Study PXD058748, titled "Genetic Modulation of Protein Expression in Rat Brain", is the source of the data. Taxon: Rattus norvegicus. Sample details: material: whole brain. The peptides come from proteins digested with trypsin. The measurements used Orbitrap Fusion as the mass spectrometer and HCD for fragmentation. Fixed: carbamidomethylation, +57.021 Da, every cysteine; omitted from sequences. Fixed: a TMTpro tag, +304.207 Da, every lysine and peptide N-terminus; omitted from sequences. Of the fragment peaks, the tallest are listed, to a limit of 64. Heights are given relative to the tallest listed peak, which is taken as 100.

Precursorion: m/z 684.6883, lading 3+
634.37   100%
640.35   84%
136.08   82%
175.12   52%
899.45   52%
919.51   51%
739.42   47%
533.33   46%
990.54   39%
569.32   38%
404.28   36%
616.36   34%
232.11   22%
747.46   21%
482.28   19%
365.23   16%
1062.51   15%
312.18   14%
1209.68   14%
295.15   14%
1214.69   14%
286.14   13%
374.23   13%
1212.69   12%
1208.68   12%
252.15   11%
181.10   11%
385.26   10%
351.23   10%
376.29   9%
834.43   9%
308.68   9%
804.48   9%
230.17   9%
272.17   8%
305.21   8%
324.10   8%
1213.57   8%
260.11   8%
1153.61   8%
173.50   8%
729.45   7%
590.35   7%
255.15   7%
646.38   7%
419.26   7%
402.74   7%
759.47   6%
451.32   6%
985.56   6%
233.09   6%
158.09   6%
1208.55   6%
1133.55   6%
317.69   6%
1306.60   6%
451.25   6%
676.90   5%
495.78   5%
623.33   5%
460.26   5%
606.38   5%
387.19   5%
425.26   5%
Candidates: {"VETIGDAYCVASGLHR": "99%"}
Elemental formula: C82[13C]7H143N23[15N]2O28S | Theoretical neutral mass: 2051.0431 Da | Explained intensity: 76% | Bond coverage: 15 of 15 | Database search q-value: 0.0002 | Residues the ladder does not order: none
What each peak is:
  136.08 Y immonium
  158.09 y(1)-NH3
  175.12 y(1)
  232.11 int. CV-CO
  260.11 int. CV
  286.14 int. IGD
  295.15 y(2)-NH3
  305.21 whole tag
  312.18 y(2)
  324.10 int. YC
  376.29 a(1)
  387.19 int. TIGD
  404.28 b(1)
  425.26 y(3)
  482.28 y(4)
  533.33 b(2)
  569.32 y(5)
  606.38 a(3)
  616.36 b(3)-H2O
  623.33 y(6)-NH3
  634.37 b(3)
  640.35 y(6)
  729.45 b(4)-H2O
  739.42 y(7)
  747.46 b(4)
  804.48 b(5)
  899.45 y(8)
  919.51 b(6)
  990.54 b(7)
  1062.51 y(9)
  1133.55 y(10)
  1153.61 b(8)